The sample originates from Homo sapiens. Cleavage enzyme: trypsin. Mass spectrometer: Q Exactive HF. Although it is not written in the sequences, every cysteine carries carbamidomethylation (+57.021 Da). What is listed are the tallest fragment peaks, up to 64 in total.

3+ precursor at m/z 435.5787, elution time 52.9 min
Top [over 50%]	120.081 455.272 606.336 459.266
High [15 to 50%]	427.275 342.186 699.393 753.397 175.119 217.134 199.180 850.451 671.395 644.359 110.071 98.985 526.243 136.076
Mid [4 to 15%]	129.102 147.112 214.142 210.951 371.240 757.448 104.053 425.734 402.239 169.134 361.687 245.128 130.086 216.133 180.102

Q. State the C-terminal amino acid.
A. Arginine (R).

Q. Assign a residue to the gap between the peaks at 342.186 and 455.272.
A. The gap is 113.086, which matches leucine or isoleucine (L/I), residue mass 113.084.

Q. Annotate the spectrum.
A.
mz,ion
175.119,y1
402.239,y3
459.266,y4
606.336,y5
753.397,y6
850.451,y7
425.734,y7++
342.186,b3
455.272,b4
699.393,b6
427.275,a4
671.395,a6
217.134,int PF-CO
245.128,int PF
120.081,F immonium

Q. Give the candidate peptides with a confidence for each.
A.
  RQGIPFFGQVR (prob. 99%)

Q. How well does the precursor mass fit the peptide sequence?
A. The calculated value is m/z 435.5789, and the resulting error is -0.5 ppm.